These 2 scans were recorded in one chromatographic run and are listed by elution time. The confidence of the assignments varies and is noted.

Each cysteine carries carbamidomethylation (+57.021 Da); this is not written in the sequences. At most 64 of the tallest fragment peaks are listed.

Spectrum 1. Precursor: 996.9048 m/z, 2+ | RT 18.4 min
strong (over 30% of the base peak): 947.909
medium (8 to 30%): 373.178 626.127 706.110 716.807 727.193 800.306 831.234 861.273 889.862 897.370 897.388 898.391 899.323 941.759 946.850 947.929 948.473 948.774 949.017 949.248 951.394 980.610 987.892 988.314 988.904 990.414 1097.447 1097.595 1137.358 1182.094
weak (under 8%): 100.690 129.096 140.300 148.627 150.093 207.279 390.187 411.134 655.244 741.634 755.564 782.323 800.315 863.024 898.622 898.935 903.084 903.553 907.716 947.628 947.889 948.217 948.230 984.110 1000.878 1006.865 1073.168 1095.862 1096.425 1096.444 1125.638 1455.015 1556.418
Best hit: RSELS(ph)QDAEPAGSQET(ph)K, 60% / RSELS(ph)QDAEPAGS(ph)QETK, 20% / RS(ph)ELSQDAEPAGSQET(ph)K, 5%
Localization is not certain.
Marked peaks (top candidate):
mz,ion
800.32,y7
897.37,y8
1097.45,y10
373.18,b3
1096.43,b9
947.91,precursor-98(2+)
987.89,precursor-18(2+)

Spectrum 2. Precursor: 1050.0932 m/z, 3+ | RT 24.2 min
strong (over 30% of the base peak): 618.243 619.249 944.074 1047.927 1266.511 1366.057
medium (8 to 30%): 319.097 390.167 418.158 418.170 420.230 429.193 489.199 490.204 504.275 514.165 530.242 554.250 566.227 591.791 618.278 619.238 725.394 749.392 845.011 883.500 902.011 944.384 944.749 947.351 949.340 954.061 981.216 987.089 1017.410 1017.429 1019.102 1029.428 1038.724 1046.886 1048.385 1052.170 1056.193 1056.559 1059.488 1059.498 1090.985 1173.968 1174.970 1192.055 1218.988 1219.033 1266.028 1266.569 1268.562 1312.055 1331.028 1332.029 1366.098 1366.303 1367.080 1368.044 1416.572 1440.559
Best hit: (ac)-M(ox)EVAEPSS(ph)PTEEEEEEEEHSAEPRPR, 30% / (ac)-M(ox)EVAEPSSPTEEEEEEEEHS(ph)AEPRPR, 25%
Localization is not certain.
Marked peaks (top candidate):
mz,ion
725.39,y6
1173.97,y19(2+)
1266.03,y21(2+)
1366.06,y23(2+)
319.10,b2
418.17,b3
489.20,b4
618.24,b5
554.25,b5-64
1048.39,b9-18
390.17,a3
1017.43,precursor-98(3+)

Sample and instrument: Sampled organism(s): Homo sapiens. Protease for the digest: trypsin.